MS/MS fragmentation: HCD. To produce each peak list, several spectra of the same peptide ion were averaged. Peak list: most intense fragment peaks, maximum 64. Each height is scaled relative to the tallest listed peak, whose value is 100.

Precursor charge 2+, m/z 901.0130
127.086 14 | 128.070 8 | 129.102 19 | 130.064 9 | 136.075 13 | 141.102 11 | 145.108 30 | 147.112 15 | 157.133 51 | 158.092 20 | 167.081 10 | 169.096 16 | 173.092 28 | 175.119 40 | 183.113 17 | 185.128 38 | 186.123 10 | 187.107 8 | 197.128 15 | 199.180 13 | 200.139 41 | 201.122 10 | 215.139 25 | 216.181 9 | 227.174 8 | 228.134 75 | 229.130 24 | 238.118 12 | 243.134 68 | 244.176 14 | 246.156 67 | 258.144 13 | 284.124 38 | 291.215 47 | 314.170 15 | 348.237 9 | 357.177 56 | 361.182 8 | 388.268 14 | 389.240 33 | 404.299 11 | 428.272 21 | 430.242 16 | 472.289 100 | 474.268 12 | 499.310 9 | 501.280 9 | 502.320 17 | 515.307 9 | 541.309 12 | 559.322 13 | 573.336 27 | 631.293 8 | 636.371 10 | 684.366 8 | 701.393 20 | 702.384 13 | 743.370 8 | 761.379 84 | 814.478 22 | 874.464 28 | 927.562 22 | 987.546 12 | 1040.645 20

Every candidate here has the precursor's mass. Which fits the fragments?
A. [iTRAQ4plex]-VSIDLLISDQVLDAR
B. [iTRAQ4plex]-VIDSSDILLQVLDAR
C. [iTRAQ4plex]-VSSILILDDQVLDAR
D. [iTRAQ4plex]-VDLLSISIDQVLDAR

B; [iTRAQ4plex]-VIDSSDILLQVLDAR. Matching the b and y ions to the spectrum gives 8 for A, 15 for B, 7 for C and 8 for D.

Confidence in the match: very high
Assigned peaks:
145.108  tag ion
158.092  y(1)-NH3
175.119  y(1)
216.181  a(1)
229.130  y(2)-NH3
244.176  b(1)
246.156  y(2)
361.182  y(3)
472.289  b(3)
474.268  y(4)
541.309  b(4)-H2O
559.322  b(4)
573.336  y(5)
684.366  y(6)-NH3
701.393  y(6)
743.370  b(6)-H2O
761.379  b(6)
814.478  y(7)
874.464  b(7)
927.562  y(8)
987.546  b(8)
1040.645  y(9)